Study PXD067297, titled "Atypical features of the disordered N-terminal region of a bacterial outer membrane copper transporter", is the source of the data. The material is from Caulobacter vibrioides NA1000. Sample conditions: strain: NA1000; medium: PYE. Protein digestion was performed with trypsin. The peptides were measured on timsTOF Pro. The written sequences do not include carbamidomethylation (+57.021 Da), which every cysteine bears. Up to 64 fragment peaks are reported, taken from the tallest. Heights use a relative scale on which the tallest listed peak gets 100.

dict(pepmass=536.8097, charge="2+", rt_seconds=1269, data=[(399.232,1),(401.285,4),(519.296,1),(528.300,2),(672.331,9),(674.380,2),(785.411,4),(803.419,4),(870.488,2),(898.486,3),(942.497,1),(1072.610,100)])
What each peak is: 401.29 -> y3 +ILR, 674.38 -> y6 +SAD, 803.42 -> y7 +E, 399.23 -> b3 +LRE, 672.33 -> b6 +SAD, 785.41 -> b7 +I, 898.49 -> b8 +L, 942.50 -> y8-NH3, 1072.61 -> p
Matches:
1. LRESADILR [confident]
Modified residues: none; Chemical formula: C45H81N15O15; Monoisotopic mass: 1071.6037 Da; Precursor mass error: +1.1 ppm; Protein match: NADPH--hemoprotein reductase (CCNA_03159, A0A0H3CBK6); Neutral mass: 1071.605 Da